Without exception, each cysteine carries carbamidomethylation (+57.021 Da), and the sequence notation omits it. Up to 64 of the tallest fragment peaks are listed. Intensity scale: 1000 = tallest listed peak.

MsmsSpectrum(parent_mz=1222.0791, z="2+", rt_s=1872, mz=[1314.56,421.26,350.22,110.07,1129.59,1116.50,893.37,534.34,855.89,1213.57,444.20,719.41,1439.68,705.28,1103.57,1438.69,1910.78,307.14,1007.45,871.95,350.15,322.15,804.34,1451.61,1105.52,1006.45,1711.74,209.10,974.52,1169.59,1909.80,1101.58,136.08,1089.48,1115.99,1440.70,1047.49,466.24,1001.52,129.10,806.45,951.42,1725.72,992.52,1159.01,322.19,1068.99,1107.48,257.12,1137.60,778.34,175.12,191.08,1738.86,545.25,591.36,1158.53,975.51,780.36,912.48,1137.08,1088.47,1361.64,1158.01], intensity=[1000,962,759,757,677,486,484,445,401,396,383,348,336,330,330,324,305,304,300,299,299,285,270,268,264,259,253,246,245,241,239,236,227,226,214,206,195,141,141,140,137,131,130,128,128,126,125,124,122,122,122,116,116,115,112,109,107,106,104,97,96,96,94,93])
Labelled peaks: 307.14 is y2 +CK; 444.20 is y3 +H; 545.25 is y4 +T; 705.28 is y5 +C; 804.34 is y6 +V; 951.42 is y7 +F; 1088.47 is y8 +H; 1314.56 is y10 +PE; 1451.61 is y11 +H; 1909.80 is y15; 1047.49 is y17++ +AL; 1115.99 is y18++ +H; 350.22 is b3 +VIH; 421.26 is b4 +A; 534.34 is b5 +L; 591.36 is b6 +G; 719.41 is b7 +Q; 806.45 is b8 +S; 992.52 is b9 +W; 1129.59 is b10 +H; 1738.86 is b15; 1068.99 is b18++ +CTH; 129.10 is y1-H2O; 1107.48 is y18-NH3++; 974.52 is b9-H2O; 975.51 is b9-NH3; 1213.57 is p-NH3++; 209.10 is HA internal; 322.19 is IHA internal; 110.07 is H immonium
Call: VIHALGQSWHPEHFVCTHCK
Estimated confidence: 0.99
Alternatives: -
Chemical formula: C109H159N33O28S2
Calculated monoisotopic mass: 2442.1474 Da
Mass error: -1.5 ppm
Explained intensity: 56%
Protein match: Leupaxin (LPXN, O60711)
Residues: 163-182
Protein's organism: Homo sapiens

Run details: Species of origin: Homo sapiens. Experimental condition: run type: fraction series; strain: MHCC97H; material: cells; health: hepatocellular carcinoma; method: Q Exactive, data-dependent LC-MS/MS. Precursors were fragmented using HCD.